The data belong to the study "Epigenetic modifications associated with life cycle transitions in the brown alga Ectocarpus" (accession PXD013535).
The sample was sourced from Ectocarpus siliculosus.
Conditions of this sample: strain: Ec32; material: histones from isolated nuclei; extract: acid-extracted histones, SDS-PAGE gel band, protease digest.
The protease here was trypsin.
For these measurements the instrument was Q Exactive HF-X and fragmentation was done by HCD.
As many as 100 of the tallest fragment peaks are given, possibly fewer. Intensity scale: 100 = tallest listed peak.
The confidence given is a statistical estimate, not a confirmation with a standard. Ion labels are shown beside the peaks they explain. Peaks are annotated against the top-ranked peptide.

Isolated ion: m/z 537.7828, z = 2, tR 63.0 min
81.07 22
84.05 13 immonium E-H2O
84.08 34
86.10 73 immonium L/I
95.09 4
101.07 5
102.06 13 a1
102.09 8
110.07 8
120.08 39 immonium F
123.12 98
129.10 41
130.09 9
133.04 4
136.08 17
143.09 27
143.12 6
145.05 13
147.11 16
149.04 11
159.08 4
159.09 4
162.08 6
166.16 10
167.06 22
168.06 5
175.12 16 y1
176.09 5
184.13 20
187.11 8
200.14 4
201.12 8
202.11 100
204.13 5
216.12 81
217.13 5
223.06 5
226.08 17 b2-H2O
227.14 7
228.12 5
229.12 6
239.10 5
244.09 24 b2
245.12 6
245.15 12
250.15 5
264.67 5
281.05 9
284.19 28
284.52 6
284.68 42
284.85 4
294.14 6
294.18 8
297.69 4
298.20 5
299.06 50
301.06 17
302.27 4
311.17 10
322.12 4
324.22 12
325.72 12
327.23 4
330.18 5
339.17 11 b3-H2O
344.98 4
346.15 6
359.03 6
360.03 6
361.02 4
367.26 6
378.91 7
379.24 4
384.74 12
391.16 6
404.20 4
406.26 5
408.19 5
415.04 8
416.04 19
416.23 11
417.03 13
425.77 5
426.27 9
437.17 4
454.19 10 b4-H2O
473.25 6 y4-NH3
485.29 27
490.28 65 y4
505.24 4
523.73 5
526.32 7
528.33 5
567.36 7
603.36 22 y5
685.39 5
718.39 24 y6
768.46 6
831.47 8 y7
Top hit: ENIDIPFAR
Confidence in the match: very high
Modifications: none | Monoisotopic mass: 1073.5506 Da | Intensity explained: 24% | Backbone bonds with an ion: 5 of 8 | Source protein: Light harvesting complex protein (LHCP9, D8LMR8) | Location: 75-83 | Species: Ectocarpus siliculosus | Stretches of unproven order: E1-N2, P6-A8